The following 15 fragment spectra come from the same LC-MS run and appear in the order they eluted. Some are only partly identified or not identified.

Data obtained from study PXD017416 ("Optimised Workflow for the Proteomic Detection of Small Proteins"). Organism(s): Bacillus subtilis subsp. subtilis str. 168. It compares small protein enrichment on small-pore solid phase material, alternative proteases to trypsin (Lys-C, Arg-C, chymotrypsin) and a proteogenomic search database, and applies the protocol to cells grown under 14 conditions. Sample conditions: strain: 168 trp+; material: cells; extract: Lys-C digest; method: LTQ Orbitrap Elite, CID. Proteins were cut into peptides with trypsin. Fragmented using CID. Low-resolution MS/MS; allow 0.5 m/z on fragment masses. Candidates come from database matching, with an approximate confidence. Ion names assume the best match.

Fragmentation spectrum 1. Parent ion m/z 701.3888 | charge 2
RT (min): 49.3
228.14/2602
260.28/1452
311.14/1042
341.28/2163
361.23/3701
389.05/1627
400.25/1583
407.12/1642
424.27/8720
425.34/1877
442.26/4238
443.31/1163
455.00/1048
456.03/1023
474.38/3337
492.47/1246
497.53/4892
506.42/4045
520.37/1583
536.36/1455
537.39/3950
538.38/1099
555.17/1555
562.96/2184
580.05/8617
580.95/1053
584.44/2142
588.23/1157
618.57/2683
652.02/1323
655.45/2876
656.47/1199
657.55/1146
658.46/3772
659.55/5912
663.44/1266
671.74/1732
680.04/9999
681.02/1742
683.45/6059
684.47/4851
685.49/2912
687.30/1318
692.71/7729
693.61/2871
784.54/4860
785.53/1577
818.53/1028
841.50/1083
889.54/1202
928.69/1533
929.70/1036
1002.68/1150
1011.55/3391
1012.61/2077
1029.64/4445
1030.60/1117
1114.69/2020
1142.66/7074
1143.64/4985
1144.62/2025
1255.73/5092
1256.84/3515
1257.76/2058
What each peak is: y2 +IK at 260.28, y4 +TL at 474.38, y6 +GS at 618.57, y8 +AE at 818.53, y9 +A at 889.54, y10 +I at 1002.68, y11²⁺ +R at 580.05, b3 +[Carbamidomethyl]-ADR at 400.25, b5 +IA at 584.44, b6 +A at 655.45, b7 +E at 784.54, b8 +G at 841.50, b10 +ST at 1029.64, b11 +L at 1142.66, b12 +I at 1255.73, b10-H2O at 1011.55, a11 at 1114.69, p-H2O²⁺ at 692.71, b6+i at 656.47, b7+i at 785.53, b10-H2O+i at 1012.61, b10+i at 1030.60, b11+i at 1143.64, b12+i at 1256.84
Candidates, best first:
  [Carbamidomethyl]-ADRIAAEGSTLIK (50%)

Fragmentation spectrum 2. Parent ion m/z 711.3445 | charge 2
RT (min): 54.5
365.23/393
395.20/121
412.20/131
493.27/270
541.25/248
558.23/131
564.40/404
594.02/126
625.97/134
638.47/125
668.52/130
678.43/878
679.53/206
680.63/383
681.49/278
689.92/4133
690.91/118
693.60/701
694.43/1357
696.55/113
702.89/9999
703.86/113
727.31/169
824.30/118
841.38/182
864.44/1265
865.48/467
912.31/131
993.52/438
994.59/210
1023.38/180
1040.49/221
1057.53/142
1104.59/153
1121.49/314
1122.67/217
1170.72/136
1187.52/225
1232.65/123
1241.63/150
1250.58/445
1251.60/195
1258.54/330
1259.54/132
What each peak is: y3 +FAK at 365.23, y4 +Q at 493.27, y5 +A at 564.40, y6 +N at 678.43, y7 +W at 864.44, y8 +E at 993.52, y9 +Q at 1121.49, y10 +E at 1250.58, b4-NH3 at 541.25, b8-NH3 at 1040.49, b9-NH3 at 1187.52, b10-NH3 at 1258.54, y6+i at 679.53, y7+i at 865.48, y8+i at 994.59, y9+i at 1122.67, y10+i at 1251.60, b10-NH3+i at 1259.54
Candidates, best first:
  [Carbamyl]-KEQEWNAQFAK (85%)
  K[Carbamyl]EQEWNAQFAK (5%)
Too few site-determining ions to place the modification firmly.
Formula: C63H92N18O20
Monoisotopic mass: 1420.6735 Da
Precursor mass error: +0.6 ppm
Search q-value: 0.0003

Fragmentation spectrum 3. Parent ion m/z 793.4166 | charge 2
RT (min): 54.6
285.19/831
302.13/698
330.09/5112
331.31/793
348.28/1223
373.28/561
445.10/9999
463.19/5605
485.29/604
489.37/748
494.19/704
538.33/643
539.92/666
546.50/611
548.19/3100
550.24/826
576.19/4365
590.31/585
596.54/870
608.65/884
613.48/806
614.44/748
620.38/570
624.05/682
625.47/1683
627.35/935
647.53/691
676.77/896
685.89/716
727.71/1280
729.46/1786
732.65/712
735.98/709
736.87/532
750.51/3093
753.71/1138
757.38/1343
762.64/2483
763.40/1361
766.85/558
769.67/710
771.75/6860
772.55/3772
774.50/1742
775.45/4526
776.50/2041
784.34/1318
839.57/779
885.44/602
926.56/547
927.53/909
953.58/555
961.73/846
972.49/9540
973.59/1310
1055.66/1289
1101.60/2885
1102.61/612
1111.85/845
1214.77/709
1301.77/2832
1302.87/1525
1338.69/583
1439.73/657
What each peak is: y5 at 590.31, y7 +PS at 774.50, y9 +PT at 972.49, y10 +E at 1101.60, y11 +I at 1214.77, y12 +S at 1301.77, b2 +IK[Carbamyl] at 285.19, b4 +SI at 485.29, b13 at 1439.73, y7-NH3 at 757.38, b5-H2O at 596.54, p-H2O²⁺ at 784.34, y9+i at 973.59, y10+i at 1102.61, y12+i at 1302.87
Candidates, best first:
  IK[Carbamyl]SIEPTPSPNTMK (65%)
  [Carbamyl]-IKSIEPTPSPNTMK (20%)
Too few site-determining ions to place the modification firmly.

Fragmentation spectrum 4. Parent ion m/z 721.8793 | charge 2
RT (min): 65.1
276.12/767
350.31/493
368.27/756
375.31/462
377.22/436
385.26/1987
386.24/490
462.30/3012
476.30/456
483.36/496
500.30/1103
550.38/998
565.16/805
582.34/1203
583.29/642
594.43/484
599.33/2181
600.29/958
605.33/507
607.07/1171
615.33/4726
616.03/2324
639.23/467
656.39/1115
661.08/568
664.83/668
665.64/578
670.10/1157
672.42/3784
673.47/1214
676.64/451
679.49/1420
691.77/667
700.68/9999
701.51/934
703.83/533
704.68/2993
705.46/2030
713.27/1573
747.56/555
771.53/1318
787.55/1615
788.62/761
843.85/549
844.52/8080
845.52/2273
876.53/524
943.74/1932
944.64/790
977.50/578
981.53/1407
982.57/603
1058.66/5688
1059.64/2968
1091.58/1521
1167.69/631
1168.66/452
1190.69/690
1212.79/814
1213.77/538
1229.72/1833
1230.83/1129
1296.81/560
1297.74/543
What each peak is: nothing assigned
Candidates, best first: no confident match

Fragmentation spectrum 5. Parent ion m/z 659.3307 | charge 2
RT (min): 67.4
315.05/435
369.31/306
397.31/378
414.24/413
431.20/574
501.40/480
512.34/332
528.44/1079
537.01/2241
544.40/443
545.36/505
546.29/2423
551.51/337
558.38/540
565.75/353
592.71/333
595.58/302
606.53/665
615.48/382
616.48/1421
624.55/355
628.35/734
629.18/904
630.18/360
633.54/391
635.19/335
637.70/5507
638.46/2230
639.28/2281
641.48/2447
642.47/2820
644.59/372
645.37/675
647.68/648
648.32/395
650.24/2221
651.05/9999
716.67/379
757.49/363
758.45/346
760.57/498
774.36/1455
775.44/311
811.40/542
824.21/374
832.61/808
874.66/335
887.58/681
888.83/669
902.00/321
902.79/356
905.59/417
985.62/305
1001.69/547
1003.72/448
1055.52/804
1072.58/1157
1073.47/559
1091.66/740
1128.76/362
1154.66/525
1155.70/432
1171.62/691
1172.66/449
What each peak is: y5 at 544.40, y7 +SE at 760.57, y9 +GW at 1003.72, b4 at 558.38, b5 +S at 645.37, b6 +E at 774.36, b7 +I at 887.58, b9 +NA at 1072.58, b9²⁺ at 537.01, b10 +V at 1171.62, y9-H2O at 985.62, b5-NH3 at 628.35, b9-NH3 at 1055.52, b10-NH3 at 1154.66, p-H2O²⁺ at 650.24, b6+i at 775.44, b9+i at 1073.47, b10-NH3+i at 1155.70, b10+i at 1172.66
Candidates, best first:
  [Carbamyl]-RDGWSEINAVK (80%)

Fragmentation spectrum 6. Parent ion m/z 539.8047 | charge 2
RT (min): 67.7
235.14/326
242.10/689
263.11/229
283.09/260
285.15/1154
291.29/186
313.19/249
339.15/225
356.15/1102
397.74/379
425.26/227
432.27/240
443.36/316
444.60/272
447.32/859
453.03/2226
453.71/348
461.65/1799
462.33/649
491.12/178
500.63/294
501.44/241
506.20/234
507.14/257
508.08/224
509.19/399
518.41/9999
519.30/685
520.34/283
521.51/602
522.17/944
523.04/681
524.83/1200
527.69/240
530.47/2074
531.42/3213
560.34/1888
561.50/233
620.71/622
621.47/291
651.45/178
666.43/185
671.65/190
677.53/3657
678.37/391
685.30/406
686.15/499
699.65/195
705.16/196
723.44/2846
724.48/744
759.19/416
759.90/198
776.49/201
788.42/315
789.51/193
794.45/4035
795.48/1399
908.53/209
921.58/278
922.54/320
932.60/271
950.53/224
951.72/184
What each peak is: y4 at 447.32, y5 +I at 560.34, y6 +Y at 723.44, y7 +A at 794.45, y7²⁺ at 397.74, y8 +Q at 922.54, y8²⁺ at 461.65, b2 +[Carbamyl]-LQ at 285.15, b3 +A at 356.15, b4 +Y at 519.30, b6 +IR at 788.42, b8 +SG at 932.60, y7-H2O at 776.49, y8-H2O²⁺ at 453.03, b3-NH3 at 339.15, b4+i at 520.34, y5+i at 561.50, y6+i at 724.48, b6+i at 789.51, y7+i at 795.48
Candidates, best first:
  [Carbamyl]-LQAYIRSGK (85%)
Formula: C47H79N15O14
Monoisotopic mass: 1077.5931 Da
Precursor mass error: +1.6 ppm
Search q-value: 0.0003

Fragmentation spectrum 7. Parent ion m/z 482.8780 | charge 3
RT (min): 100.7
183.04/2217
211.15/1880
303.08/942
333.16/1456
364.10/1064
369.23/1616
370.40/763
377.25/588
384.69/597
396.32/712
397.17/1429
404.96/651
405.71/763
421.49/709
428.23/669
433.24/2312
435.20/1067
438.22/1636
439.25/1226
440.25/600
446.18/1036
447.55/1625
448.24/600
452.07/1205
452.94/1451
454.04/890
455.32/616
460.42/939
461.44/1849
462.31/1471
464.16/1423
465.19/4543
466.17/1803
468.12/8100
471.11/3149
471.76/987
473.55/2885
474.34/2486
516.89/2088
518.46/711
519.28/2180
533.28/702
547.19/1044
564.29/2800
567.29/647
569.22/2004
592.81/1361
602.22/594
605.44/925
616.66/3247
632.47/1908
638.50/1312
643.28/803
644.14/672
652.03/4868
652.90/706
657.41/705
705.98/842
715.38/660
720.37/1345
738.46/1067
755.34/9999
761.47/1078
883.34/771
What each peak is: y3 +DK[Carbamyl]K at 433.24, y4 +M at 564.29, y5²⁺ +Y at 364.10, y9²⁺ at 592.81, b3 +DFN at 377.25, b5 +VE at 605.44, b5²⁺ at 303.08, b6 +D at 720.37, b7 +Y at 883.34, y4-NH3 at 547.19, y10-H2O²⁺ at 657.41, a4 at 448.24
Candidates, best first:
  DFNVEDYMDK[Carbamyl]K (35%)

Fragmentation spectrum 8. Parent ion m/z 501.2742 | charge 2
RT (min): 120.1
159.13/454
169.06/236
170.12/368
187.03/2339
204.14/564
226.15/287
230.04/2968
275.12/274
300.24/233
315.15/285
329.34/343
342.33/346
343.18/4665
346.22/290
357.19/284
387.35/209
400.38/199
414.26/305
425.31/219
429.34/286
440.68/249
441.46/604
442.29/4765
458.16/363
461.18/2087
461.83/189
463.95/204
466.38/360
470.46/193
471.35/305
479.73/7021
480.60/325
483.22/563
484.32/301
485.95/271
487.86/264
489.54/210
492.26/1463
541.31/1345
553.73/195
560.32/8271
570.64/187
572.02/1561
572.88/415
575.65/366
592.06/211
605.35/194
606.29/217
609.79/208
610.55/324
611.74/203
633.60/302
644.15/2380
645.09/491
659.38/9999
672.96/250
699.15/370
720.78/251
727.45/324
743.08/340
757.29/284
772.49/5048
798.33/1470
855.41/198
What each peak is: y2 +GK at 204.14, y3 +A at 275.12, y4 +A at 346.22, y5 +D at 461.18, y6 +V at 560.32, y7 +V at 659.38, y8 +L at 772.49, b1 +[Carbamyl]-W at 230.04, b2 +L at 343.18, b3 +V at 442.29, b4 +V at 541.31, b6 +DA at 727.45, b7 +A at 798.33, b8 +G at 855.41, y2-NH3 at 187.03, a2 at 315.15, a3 at 414.26, p-H2O²⁺ at 492.26, imm(W) at 159.13
Candidates, best first:
  [Carbamyl]-WLVVDAAGK (90%)
Formula: C46H72N12O13
Monoisotopic mass: 1000.5342 Da
Precursor mass error: -0.3 ppm
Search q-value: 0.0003

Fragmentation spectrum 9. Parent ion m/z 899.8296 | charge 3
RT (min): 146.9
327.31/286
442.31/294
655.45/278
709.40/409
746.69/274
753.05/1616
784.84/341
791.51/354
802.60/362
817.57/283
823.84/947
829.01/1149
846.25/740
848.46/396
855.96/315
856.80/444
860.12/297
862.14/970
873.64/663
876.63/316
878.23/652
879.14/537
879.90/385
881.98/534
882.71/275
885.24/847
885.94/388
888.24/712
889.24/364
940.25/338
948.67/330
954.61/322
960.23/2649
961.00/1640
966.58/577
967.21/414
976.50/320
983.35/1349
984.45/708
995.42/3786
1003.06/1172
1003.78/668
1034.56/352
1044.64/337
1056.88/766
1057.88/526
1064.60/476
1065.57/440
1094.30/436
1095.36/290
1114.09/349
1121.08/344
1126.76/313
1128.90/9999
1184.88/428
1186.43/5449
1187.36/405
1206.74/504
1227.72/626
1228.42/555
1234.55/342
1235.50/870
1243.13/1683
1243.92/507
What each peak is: y6 at 655.45, y7 +F at 802.60, y8 +A at 873.64, y14²⁺ at 817.57, y15²⁺ +G at 846.25, y17²⁺ +LQ at 966.58, y18²⁺ +G at 995.42, y19²⁺ +V at 1044.64, y21²⁺ +PA at 1128.90, y21³⁺ at 753.05, y22²⁺ +D at 1186.43, y23²⁺ +I at 1243.13, y23³⁺ at 829.01, y24³⁺ +V at 862.14, b3 +[Carbamyl]-AVI at 327.31, b4 +D at 442.31, b7 +PAV at 709.40, b11 at 1064.60, b18²⁺ at 948.67
Candidates, best first:
  [Carbamyl]-AVIDPAVGLQGYQAREIAFAINIPK (80%)

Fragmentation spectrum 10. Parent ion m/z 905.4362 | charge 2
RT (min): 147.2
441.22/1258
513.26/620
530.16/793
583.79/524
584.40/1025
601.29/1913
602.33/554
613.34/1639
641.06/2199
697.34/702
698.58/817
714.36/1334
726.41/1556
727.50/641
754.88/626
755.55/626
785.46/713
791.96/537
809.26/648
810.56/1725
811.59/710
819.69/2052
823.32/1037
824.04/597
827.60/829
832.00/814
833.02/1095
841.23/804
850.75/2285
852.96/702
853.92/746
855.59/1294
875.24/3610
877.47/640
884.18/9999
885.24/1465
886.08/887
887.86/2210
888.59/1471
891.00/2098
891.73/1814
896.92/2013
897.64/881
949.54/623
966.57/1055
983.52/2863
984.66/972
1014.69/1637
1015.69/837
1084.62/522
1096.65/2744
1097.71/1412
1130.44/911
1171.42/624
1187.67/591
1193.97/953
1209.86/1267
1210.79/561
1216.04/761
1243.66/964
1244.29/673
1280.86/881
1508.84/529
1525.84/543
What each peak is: y3 +RHE at 441.22, y5 +GD at 613.34, y6 +L at 726.41, y7 +E at 855.59, y8 +Q at 983.52, y9 +I at 1096.65, y11 +AL at 1280.86, y11²⁺ at 641.06, y12²⁺ +D at 698.58, y14²⁺ +EI at 819.69, b4 at 530.16, b5 +A at 601.29, b6 +L at 714.36, b7 +I at 827.60, b9 +QE at 1084.62, b13 at 1525.84, b14²⁺ +H at 832.00, y8-NH3 at 966.57, b4-NH3 at 513.26, b6-NH3 at 697.34, b5+i at 602.33, y6+i at 727.50, y8+i at 984.66, y9+i at 1097.71
Candidates, best first:
  [Carbamyl]-EEIDALIQELGDRHE (85%)
Formula: C75H120N22O30
Monoisotopic mass: 1808.8541 Da
Precursor mass error: +2.1 ppm
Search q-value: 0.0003

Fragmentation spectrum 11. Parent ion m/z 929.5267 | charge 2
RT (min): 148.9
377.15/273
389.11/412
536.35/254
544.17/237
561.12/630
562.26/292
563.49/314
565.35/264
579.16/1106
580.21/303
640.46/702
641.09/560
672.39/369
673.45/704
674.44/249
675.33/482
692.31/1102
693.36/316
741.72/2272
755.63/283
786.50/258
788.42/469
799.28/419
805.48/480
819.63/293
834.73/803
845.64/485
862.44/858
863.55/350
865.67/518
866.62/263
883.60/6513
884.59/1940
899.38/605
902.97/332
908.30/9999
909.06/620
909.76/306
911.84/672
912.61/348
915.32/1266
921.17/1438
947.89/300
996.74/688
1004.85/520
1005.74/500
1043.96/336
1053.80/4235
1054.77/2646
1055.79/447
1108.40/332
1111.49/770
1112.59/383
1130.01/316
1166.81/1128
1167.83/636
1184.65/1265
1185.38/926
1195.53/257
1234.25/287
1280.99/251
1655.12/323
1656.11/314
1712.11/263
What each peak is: y6 at 673.45, y7 +I at 786.50, y8 +P at 883.60, y9 +L at 996.74, y10 +G at 1053.80, y11 +I at 1166.81, y12²⁺ +L at 640.46, y14²⁺ +SD at 741.72, y16²⁺ +AD at 834.73, b3 +[Carbamyl]-FAD at 377.15, b5 +SD at 579.16, b6 +L at 692.31, b7 +I at 805.48, b8 +G at 862.44, b16 at 1712.11, y8-H2O at 865.67, b5-H2O at 561.12, b6-NH3 at 675.33, b7-NH3 at 788.42, b5-H2O+i at 562.26, b5+i at 580.21, b6+i at 693.36, b8+i at 863.55, y8+i at 884.59, y10+i at 1054.77, y11+i at 1167.83
Candidates, best first:
  [Carbamyl]-FADSDLIGLPIRITVGK (85%)
Formula: C84H140N22O25
Monoisotopic mass: 1857.0360 Da
Precursor mass error: +1.5 ppm
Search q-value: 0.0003

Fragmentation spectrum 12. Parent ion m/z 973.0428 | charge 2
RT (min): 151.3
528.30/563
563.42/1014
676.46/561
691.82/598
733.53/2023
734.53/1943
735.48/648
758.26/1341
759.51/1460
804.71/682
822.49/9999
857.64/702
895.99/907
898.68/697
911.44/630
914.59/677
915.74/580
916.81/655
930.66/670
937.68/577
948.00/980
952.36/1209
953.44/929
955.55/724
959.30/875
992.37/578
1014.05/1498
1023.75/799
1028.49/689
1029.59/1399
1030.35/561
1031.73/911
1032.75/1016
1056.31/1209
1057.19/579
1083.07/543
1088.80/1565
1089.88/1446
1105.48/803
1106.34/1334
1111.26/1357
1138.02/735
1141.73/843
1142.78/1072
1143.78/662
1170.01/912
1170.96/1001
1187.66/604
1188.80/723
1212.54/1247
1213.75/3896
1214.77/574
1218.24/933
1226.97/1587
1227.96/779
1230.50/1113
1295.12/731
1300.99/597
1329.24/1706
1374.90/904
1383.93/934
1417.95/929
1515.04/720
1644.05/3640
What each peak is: y5 at 563.42, y6 +L at 676.46, y7 +G at 733.53, y8 +A at 804.71, y11 +GGL at 1031.73, y12 +G at 1088.80, y13 +V at 1187.66, b7 at 758.26, b8 +V at 857.64, b9 +G at 914.59, b11 +GG at 1028.49, b12 +L at 1141.73, b13 +A at 1212.54, b5-H2O at 528.30
Candidates, best first:
  [Carbamyl]-SQSSIIVVGGGLAGLMATIK (40%)

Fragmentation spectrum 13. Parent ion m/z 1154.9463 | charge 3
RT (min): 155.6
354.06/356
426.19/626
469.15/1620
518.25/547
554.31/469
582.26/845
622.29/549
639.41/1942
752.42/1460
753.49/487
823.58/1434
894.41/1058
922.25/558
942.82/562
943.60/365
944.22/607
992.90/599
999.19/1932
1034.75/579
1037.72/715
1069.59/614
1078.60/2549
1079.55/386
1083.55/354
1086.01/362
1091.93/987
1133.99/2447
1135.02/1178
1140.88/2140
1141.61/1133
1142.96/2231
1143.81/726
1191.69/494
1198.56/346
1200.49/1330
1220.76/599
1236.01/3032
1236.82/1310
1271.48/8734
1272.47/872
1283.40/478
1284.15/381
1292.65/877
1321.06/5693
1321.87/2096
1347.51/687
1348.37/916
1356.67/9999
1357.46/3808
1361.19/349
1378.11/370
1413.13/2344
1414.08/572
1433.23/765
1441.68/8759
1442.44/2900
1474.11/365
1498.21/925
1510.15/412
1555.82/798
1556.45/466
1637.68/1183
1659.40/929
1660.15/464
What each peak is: y9 at 1034.75, y11 +AD at 1220.76, y20²⁺ at 1078.60, y21²⁺ +E at 1142.96, y22²⁺ +D at 1200.49, y23²⁺ +A at 1236.01, y24²⁺ +A at 1271.48, y25²⁺ +V at 1321.06, y26²⁺ +A at 1356.67, y27²⁺ +I at 1413.13, y28²⁺ +G at 1441.68, y29²⁺ +I at 1498.21, y29³⁺ at 999.19, y31³⁺ +YD at 1091.93, b2 +[Carbamyl]-FY at 354.06, b3 +D at 469.15, b4 +I at 582.26, b5 +G at 639.41, b6 +I at 752.42, b7 +A at 823.58, b27²⁺ at 1474.11, y21-H2O²⁺ at 1133.99, a4 at 554.31, b6+i at 753.49
Candidates, best first:
  [Carbamyl]-FYDIGIAVAADEGLVVPVVRDADRLTFAGIEK (90%)
Formula: C157H248N40O48
Monoisotopic mass: 3461.8195 Da
Precursor mass error: -0.7 ppm
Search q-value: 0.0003

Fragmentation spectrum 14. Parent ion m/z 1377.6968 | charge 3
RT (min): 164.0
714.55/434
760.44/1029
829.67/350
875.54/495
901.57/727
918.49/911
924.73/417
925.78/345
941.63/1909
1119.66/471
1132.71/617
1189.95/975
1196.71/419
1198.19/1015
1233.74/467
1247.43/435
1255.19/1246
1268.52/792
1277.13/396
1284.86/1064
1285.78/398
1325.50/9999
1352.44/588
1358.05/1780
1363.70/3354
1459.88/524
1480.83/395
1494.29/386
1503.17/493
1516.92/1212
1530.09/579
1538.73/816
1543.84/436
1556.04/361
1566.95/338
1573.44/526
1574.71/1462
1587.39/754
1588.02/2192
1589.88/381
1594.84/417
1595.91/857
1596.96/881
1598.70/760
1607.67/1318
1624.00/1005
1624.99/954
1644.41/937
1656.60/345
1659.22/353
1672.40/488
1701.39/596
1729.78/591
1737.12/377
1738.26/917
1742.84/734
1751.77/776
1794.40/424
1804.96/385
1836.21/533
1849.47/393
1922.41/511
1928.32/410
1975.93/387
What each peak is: nothing assigned
Candidates, best first: unidentified

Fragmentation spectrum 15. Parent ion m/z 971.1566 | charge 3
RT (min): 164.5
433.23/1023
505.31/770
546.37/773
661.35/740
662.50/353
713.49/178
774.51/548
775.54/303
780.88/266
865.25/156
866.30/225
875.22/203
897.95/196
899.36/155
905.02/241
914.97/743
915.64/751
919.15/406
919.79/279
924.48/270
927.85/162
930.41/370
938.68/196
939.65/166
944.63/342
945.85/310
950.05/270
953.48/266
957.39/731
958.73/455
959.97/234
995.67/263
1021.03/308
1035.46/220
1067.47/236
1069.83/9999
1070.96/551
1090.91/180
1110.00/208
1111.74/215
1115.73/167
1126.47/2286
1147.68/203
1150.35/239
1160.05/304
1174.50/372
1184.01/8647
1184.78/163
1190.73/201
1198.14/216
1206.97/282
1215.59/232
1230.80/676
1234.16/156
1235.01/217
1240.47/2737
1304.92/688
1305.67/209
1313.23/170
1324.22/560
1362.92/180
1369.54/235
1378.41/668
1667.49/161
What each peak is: y10 at 1147.68, y16²⁺ at 914.97, y18²⁺ +VL at 1021.03, y19²⁺ +P at 1069.83, y20²⁺ +I at 1126.47, y21²⁺ +D at 1184.01, y22²⁺ +L at 1240.47, y23²⁺ +E at 1304.92, y24²⁺ +F at 1378.41, b3 +[Carbamyl]-IFE at 433.23, b4 +L at 546.37, b5 +D at 661.35, b6 +I at 774.51, b5+i at 662.50
Candidates, best first:
  [Carbamyl]-IFELDIPVLGIC[Carbamidomethyl]YGMQLMTHYLGGK (40%)